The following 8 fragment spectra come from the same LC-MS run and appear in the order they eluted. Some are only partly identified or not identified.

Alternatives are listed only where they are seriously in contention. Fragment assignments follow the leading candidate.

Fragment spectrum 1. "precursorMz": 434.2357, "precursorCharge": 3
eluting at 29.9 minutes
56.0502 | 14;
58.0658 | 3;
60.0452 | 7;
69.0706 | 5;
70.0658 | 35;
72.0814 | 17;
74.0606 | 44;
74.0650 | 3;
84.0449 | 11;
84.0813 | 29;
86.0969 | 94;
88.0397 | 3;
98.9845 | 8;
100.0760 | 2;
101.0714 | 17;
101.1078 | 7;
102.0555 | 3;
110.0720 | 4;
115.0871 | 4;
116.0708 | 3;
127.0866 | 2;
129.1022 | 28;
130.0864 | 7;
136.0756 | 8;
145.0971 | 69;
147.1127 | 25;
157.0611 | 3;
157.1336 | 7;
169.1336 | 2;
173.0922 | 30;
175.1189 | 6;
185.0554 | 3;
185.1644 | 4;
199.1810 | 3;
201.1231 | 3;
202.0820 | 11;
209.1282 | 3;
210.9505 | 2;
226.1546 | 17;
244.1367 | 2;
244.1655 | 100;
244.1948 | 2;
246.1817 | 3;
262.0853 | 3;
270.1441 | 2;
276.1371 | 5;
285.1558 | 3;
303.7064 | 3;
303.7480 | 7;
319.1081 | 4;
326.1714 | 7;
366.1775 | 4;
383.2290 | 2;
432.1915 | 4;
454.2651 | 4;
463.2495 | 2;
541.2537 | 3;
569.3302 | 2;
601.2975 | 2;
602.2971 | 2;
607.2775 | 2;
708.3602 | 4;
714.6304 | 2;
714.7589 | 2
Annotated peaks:
m/z 147.11: y1 +K
m/z 74.06: y1^2
m/z 244.17: y2 +P
m/z 569.33: y5 +PLD
m/z 173.09: b2 +TA
m/z 129.10: y1-H2O
m/z 130.09: y1-NH3
m/z 226.15: y2-H2O
m/z 454.27: y4-H2O
m/z 463.25: b9-NH3^2
m/z 145.10: a2
m/z 262.09: int(NM(ox))
m/z 276.14: int(M(ox)K)
m/z 285.16: int(IGN)
m/z 319.11: int(GNM(ox))
m/z 326.17: int(PLD)
m/z 432.19: int(IGNM(ox))
m/z 70.07: imm P
m/z 84.08: imm K-NH3
m/z 86.10: imm L/I
m/z 88.04: imm D
m/z 101.11: imm K
Sequence: TAIGNM(ox)KPLDPK 90%

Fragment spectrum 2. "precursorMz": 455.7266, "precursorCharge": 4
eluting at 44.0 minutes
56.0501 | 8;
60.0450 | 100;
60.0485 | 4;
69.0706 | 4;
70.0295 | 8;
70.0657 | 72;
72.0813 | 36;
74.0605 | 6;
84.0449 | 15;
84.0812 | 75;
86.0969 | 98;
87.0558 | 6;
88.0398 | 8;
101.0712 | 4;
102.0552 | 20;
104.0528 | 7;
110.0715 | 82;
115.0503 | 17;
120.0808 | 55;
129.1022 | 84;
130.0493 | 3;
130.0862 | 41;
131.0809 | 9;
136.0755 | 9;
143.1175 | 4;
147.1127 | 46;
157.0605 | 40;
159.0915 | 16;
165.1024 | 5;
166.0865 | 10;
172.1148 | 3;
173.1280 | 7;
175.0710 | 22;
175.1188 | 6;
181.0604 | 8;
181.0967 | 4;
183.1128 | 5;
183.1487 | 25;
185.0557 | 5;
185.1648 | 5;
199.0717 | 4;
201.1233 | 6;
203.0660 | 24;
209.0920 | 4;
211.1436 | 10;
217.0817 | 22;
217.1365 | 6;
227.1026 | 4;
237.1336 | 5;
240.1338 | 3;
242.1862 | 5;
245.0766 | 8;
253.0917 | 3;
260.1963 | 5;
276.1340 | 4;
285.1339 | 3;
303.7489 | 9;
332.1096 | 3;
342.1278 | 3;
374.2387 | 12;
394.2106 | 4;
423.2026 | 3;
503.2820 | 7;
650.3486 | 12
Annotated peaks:
m/z 147.11: y1 +K
m/z 74.06: y1^2
m/z 260.20: y2 +I
m/z 374.24: y4 +GG
m/z 503.28: y5 +E
m/z 650.35: y6 +F
m/z 394.21: y7^2 +H
m/z 203.07: b2 +SD
m/z 332.11: b3 +E
m/z 129.10: y1-H2O
m/z 130.09: y1-NH3
m/z 242.19: y2-H2O
m/z 185.06: b2-H2O
m/z 60.05: a1
m/z 175.07: a2
m/z 87.06: int(GG-CO)
m/z 115.05: int(GG)
m/z 183.15: int(PL-CO)
m/z 199.07: int(ES-H2O)
m/z 209.09: int(EP-H2O)
m/z 211.14: int(PL)
m/z 217.08: int(ES)
m/z 227.10: int(EP)
m/z 245.08: int(DE)
m/z 285.13: int(FH)
m/z 342.13: int(DEP)
m/z 70.07: imm P
m/z 84.04: imm E-H2O
m/z 84.08: imm K-NH3
m/z 86.10: imm L/I
m/z 88.04: imm D
m/z 102.06: imm E
m/z 110.07: imm H
m/z 120.08: imm F
Sequence: SDEPLKESFHFEGGIK 99%

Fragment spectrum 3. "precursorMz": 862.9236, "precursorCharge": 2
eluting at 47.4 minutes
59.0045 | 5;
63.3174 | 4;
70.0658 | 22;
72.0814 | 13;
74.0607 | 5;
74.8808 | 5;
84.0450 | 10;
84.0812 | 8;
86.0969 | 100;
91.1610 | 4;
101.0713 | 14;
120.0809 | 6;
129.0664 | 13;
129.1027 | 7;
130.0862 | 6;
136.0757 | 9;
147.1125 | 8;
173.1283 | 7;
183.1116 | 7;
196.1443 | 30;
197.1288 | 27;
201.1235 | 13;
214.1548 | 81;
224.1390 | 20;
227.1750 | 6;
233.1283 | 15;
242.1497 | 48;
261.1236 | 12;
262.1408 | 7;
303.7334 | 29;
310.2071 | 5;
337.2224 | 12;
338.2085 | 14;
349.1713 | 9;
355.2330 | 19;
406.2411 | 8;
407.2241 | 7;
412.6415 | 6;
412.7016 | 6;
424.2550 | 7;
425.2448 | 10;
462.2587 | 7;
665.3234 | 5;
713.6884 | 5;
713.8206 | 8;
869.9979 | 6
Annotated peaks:
m/z 147.11: y1 +K
m/z 262.14: y2 +D
m/z 349.17: y3 +S
m/z 462.26: y4 +I
m/z 242.15: b2 +QI
m/z 355.23: b3 +L
m/z 129.10: y1-H2O
m/z 130.09: y1-NH3
m/z 224.14: b2-H2O
m/z 337.22: b3-H2O
m/z 338.21: b3-NH3
m/z 424.26: b4-H2O
m/z 101.07: a1
m/z 214.15: a2
m/z 173.13: int(LS-CO)
m/z 183.11: int(LS-H2O)
m/z 201.12: int(LS)
m/z 227.18: int(IL)
m/z 233.13: int(PY-CO)
m/z 261.12: int(PY)
m/z 70.07: imm P
m/z 72.08: imm V
m/z 84.05: imm E-H2O
m/z 84.08: imm K-NH3
m/z 86.10: imm L/I
m/z 136.08: imm Y
Sequence: QILSPYVEM(ox)GEISDK 90%

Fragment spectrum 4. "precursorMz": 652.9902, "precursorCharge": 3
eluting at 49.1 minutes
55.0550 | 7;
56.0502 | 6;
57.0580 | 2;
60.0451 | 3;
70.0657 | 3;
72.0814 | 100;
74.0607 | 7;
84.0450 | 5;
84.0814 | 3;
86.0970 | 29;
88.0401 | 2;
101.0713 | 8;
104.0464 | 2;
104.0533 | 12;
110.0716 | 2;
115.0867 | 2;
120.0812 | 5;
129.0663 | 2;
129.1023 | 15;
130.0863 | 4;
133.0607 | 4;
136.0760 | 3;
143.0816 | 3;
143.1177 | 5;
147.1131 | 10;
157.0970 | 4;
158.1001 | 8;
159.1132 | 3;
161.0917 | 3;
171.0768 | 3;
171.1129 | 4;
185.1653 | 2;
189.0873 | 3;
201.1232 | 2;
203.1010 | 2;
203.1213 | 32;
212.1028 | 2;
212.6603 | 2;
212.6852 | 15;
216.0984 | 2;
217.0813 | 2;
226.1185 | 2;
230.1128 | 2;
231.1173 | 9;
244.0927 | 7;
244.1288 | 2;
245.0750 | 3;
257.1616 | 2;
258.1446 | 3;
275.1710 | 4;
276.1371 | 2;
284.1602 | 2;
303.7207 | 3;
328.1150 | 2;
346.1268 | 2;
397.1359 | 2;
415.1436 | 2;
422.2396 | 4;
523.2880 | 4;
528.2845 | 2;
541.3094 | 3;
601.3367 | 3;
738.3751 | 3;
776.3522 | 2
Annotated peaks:
m/z 147.11: y1 +K
m/z 74.06: y1^2
m/z 275.17: y2 +Q
m/z 422.24: y3 +F
m/z 523.29: y4 +T
m/z 738.38: y6 +SQ
m/z 231.12: b2 +MV
m/z 776.35: b7
m/z 129.10: y1-H2O
m/z 130.09: y1-NH3
m/z 257.16: y2-H2O
m/z 258.14: y2-NH3
m/z 203.12: a2
m/z 157.10: int(VG)
m/z 161.09: int(TS-CO)
m/z 171.08: int(TS-H2O)
m/z 189.09: int(TS)
m/z 201.12: int(SL)
m/z 212.10: int(QT-H2O)
m/z 216.10: int(SQ)
m/z 217.08: int(DE-CO)
m/z 226.12: int(GVS-H2O)
m/z 230.11: int(QT)
m/z 244.13: int(GVS)
m/z 245.08: int(DE)
m/z 276.14: int(FQ)
m/z 328.12: int(DET-H2O)
m/z 346.13: int(DET)
m/z 60.05: imm S
m/z 72.08: imm V
m/z 84.05: imm E-H2O
m/z 84.08: imm K-NH3
m/z 86.10: imm L/I
m/z 88.04: imm D
m/z 101.07: imm Q
m/z 104.05: imm M
m/z 120.08: imm F
Sequence: MVDETSLVGVSTSQTFQK 90%

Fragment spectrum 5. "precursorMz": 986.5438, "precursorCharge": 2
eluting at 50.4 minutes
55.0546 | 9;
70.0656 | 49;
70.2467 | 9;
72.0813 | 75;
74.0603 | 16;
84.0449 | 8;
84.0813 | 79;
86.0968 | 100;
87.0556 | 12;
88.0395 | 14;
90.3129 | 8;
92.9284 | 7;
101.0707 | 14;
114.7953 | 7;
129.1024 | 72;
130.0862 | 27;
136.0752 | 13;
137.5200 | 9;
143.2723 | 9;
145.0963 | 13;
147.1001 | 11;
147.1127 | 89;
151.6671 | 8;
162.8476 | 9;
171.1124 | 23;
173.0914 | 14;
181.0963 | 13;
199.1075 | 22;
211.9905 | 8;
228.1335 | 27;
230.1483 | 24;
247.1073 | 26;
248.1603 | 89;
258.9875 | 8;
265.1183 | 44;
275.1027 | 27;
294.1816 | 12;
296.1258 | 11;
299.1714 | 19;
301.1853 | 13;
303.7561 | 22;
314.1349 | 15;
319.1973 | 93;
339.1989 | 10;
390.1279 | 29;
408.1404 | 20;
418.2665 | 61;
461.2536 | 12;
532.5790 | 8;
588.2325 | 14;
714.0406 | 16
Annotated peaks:
m/z 147.11: y1 +K
m/z 248.16: y2 +T
m/z 319.20: y3 +A
m/z 418.27: y4 +V
m/z 408.14: b3 +EYD
m/z 129.10: y1-H2O
m/z 130.09: y1-NH3
m/z 230.15: y2-H2O
m/z 301.19: y3-H2O
m/z 275.10: b2-H2O
m/z 390.13: b3-H2O
m/z 588.23: b5-H2O
m/z 265.12: a2
m/z 145.10: int(AT-CO)
m/z 171.11: int(VA)
m/z 173.09: int(AT)
m/z 181.10: int(PT-H2O)
m/z 199.11: int(PT)
m/z 296.13: int(DPT-H2O)
m/z 314.13: int(DPT)
m/z 70.07: imm P
m/z 72.08: imm V
m/z 74.06: imm T
m/z 84.04: imm E-H2O
m/z 84.08: imm K-NH3
m/z 86.10: imm L/I
m/z 88.04: imm D
m/z 101.07: imm Q
m/z 136.08: imm Y
Sequence: EYDPTILERPQIVVATK 90%

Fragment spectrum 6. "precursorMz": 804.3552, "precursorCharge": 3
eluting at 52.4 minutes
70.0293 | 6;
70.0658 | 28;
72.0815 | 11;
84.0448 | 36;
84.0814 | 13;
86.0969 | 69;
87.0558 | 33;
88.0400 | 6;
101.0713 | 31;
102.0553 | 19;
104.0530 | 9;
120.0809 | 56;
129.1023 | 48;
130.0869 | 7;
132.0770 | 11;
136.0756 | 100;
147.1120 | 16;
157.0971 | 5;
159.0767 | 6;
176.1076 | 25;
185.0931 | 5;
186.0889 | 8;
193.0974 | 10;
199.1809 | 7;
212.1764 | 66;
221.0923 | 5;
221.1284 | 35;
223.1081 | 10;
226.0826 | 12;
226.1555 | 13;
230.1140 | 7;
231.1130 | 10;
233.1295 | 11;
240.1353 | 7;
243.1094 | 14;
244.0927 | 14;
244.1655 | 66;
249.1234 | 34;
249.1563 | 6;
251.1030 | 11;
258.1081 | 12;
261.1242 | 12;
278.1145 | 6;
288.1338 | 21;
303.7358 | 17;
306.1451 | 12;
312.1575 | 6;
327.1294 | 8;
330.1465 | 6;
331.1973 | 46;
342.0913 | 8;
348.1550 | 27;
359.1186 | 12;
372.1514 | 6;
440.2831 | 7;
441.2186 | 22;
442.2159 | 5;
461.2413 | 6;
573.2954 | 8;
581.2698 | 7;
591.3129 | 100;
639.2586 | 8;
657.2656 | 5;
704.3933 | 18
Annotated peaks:
m/z 147.11: y1 +K
m/z 244.17: y2 +P
m/z 331.20: y3 +S
m/z 591.31: y5 +PY
m/z 704.39: y6 +L
m/z 249.12: b2 +FT
m/z 306.15: b3 +G
m/z 657.27: b6 +YGM
m/z 129.10: y1-H2O
m/z 130.09: y1-NH3
m/z 226.16: y2-H2O
m/z 157.10: y3-H2O^2
m/z 231.11: b2-H2O
m/z 288.13: b3-H2O
m/z 639.26: b6-H2O
m/z 221.13: a2
m/z 159.08: int(TG)
m/z 185.09: int(SP)
m/z 186.09: int(AN)
m/z 193.10: int(GY-CO)
m/z 221.09: int(GY)
m/z 223.11: int(SY-CO)
m/z 230.11: int(QE-CO)
m/z 233.13: int(PY-CO)
m/z 243.11: int(NQ)
m/z 244.09: int(DQ)
m/z 251.10: int(SY)
m/z 258.11: int(QE)
m/z 261.12: int(PY)
m/z 278.11: int(GYG)
m/z 330.15: int(PYS-H2O)
m/z 348.16: int(PYS)
m/z 359.12: int(DQD)
m/z 372.15: int(NQE)
m/z 461.24: int(SYLP)
m/z 70.07: imm P
m/z 84.04: imm E-H2O
m/z 84.08: imm K-NH3
m/z 86.10: imm L/I
m/z 87.06: imm N
m/z 88.04: imm D
m/z 101.07: imm Q
m/z 102.06: imm E
m/z 104.05: imm M
m/z 120.08: imm F
m/z 136.08: imm Y
Sequence: FTGYGMDQDANQESYLPYSPK 90%

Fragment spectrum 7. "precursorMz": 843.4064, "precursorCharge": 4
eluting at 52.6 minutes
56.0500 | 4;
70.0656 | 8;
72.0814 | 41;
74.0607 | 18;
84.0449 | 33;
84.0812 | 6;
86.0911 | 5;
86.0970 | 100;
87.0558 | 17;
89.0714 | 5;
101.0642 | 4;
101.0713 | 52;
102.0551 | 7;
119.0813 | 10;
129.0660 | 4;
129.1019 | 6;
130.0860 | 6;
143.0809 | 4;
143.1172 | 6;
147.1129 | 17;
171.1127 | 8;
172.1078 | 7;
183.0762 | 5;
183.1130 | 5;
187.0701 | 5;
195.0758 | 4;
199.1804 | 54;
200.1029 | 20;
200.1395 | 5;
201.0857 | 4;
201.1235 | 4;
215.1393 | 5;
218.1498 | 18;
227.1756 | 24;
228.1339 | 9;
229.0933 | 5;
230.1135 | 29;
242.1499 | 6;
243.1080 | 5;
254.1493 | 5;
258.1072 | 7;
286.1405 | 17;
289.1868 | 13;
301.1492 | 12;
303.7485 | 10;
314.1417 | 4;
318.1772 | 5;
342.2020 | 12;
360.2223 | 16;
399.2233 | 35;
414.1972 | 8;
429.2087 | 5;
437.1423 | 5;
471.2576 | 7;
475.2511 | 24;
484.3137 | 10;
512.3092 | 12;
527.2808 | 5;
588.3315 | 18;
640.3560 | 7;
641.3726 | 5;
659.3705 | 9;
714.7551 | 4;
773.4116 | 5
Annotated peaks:
m/z 147.11: y1 +K
m/z 74.06: y1^2
m/z 218.15: y2 +A
m/z 289.19: y3 +A
m/z 360.22: y4 +A
m/z 475.25: y5 +D
m/z 588.33: y6 +I
m/z 659.37: y7 +A
m/z 773.41: y8 +N
m/z 227.18: b2 +II
m/z 342.20: b3 +D
m/z 399.22: b4 +G
m/z 512.31: b5 +I
m/z 129.10: y1-H2O
m/z 130.09: y1-NH3
m/z 200.14: y2-H2O
m/z 201.12: y2-NH3
m/z 101.06: y2-NH3^2
m/z 199.18: a2
m/z 484.31: a5
m/z 143.08: int(AA)
m/z 143.12: int(GI-CO)
m/z 171.11: int(GI)
m/z 172.11: int(QA-CO)
m/z 183.08: int(AE-H2O)
m/z 187.07: int(DA)
m/z 200.10: int(QA)
m/z 201.09: int(AE)
m/z 229.09: int(NN)
m/z 230.11: int(TQ)
m/z 242.15: int(IQ)
m/z 243.11: int(NQ)
m/z 258.11: int(QE)
m/z 286.14: int(IDG)
m/z 301.15: int(TQA)
m/z 414.20: int(DGIQ)
m/z 429.21: int(TQAQ)
m/z 72.08: imm V
m/z 84.04: imm E-H2O
m/z 84.08: imm K-NH3
m/z 86.10: imm L/I
m/z 87.06: imm N
m/z 101.07: imm Q
m/z 102.06: imm E
Sequence: IIDGIQETAENNNQAAVTQAQSDADNAIDAAAK 90%

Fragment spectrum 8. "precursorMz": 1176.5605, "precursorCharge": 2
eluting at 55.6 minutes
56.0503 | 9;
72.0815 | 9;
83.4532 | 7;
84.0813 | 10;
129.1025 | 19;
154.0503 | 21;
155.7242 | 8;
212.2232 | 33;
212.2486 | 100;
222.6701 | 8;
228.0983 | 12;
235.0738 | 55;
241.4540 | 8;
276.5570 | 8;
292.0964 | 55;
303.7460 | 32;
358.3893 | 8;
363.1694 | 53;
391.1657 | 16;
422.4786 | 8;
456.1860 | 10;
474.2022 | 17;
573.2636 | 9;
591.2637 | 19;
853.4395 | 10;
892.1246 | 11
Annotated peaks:
m/z 591.26: y5
m/z 235.07: b2 +SM(ox)
m/z 292.10: b3 +G
m/z 391.17: b4 +V
m/z 228.10: b3-CH4SO
m/z 474.20: b5-H2O
m/z 573.26: b6-H2O
m/z 363.17: a4
m/z 72.08: imm V
m/z 84.08: imm K-NH3
Sequence: SM(ox)GVTVDGVDLTVEGTAIKEDAE 60%

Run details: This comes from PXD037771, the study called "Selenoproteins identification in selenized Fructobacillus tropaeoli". The sample was sourced from Fructobacillus tropaeoli. enzyme=trypsin. Spectra were recorded on Q Exactive HF using HCD fragmentation.